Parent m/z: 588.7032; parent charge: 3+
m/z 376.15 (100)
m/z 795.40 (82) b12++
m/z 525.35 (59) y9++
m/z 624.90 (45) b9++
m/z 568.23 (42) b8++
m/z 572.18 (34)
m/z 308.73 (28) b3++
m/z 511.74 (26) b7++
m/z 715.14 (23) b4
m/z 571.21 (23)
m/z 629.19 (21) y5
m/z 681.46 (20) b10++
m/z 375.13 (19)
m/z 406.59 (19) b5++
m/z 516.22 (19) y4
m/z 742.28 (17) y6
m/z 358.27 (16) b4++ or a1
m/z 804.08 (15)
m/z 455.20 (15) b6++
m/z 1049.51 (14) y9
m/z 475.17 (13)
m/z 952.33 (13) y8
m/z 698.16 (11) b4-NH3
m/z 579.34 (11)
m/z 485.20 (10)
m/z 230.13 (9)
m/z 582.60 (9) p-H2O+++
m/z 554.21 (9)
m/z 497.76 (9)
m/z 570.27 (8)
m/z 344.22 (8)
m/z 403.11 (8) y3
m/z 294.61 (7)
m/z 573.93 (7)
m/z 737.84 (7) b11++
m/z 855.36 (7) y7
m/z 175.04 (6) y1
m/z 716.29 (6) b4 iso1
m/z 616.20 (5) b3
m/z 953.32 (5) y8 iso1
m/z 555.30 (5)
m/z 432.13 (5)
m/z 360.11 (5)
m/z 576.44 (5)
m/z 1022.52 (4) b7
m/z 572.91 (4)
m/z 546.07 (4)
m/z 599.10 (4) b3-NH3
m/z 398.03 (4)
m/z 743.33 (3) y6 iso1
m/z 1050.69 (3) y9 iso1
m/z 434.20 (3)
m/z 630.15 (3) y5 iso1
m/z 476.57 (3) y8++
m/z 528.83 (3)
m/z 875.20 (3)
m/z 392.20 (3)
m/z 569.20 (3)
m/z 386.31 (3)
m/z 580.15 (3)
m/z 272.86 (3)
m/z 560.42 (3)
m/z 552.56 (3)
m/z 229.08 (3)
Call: (tmt)-RTEVPPLLLILDR
Estimated confidence: confident
Chemical formula: C78[13C]4H143N20[15N]O21
Calculated mass: 1763.0872 Da
Precursor mass error: +0.3 ppm
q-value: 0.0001
Source protein: Vacuolar protein sorting-associated protein 45 (Vps45, P97390)
Taxon: Mus musculus
Precursor neutral mass: 1763.088 Da
Residues the ladder does not order: R1-E3

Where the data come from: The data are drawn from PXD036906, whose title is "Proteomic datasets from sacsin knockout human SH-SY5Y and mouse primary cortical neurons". This one is from Mus musculus. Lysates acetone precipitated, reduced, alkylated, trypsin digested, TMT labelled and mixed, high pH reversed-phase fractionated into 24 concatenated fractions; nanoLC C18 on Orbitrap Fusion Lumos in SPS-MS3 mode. Proteolysis: trypsin. Which fragmentation method? CID. Fragment tolerance: 0.5 m/z.